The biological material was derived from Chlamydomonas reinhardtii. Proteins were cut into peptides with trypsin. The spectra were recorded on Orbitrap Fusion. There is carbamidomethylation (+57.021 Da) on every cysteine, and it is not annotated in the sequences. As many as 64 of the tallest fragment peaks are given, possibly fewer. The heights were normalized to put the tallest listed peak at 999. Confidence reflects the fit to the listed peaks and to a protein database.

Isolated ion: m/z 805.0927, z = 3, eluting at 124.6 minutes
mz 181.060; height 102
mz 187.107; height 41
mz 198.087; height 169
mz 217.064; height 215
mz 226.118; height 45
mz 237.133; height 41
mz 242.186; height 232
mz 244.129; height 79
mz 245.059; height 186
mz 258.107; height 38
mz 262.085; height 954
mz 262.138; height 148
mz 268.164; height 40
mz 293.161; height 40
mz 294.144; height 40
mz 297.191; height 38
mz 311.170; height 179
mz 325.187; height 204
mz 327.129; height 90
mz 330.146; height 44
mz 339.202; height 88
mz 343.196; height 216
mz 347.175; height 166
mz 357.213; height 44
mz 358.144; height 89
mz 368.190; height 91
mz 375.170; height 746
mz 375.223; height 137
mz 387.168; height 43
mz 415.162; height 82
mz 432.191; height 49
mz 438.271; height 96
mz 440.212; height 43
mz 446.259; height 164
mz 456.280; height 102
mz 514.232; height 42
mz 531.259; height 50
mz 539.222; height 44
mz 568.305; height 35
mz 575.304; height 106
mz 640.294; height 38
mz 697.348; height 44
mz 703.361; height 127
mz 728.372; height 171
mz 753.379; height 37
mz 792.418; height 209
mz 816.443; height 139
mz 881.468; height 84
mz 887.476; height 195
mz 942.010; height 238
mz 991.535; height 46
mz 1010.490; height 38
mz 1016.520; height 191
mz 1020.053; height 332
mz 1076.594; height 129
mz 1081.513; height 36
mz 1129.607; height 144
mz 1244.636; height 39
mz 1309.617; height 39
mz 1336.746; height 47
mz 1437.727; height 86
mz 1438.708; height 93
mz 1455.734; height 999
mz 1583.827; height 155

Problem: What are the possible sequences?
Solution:
- M[Oxidation]NIGVSVIKPNDLEALQEALDK [0.99]

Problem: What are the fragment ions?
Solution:
* 187.107 = int(VS)
* 198.087 = b2-CH4SO
* 242.186 = int(IK)
* 244.129 = y2-H2O
* 245.059 = b2-NH3
* 258.107 = int(QE)
* 262.085 = b2
* 262.138 = y2
* 311.170 = b3-CH4SO
* 327.129 = int(PND)
* 343.196 = int(GVSV)
* 347.175 = a3
* 357.213 = y3-H2O
* 358.144 = b3-NH3
* 368.190 = b4-CH4SO
* 375.170 = b3
* 375.223 = y3
* 415.162 = b4-NH3
* 432.191 = b4
* 440.212 = int(PNDL)
* 446.259 = y4
* 514.232 = b5-NH3
* 531.259 = b5
* 575.304 = y5
* 640.294 = int(PNDLEA)
* 703.361 = y6
* 728.372 = y13^2
* 792.418 = y14^2
* 816.443 = y7
* 887.476 = y8
* 942.010 = y17^2
* 991.535 = y18^2
* 1016.520 = y9
* 1020.053 = y19^2
* 1076.594 = y20^2
* 1129.607 = y10
* 1244.636 = y11
* 1437.727 = y13-H2O
* 1438.708 = y13-NH3
* 1455.734 = y13
* 1583.827 = y14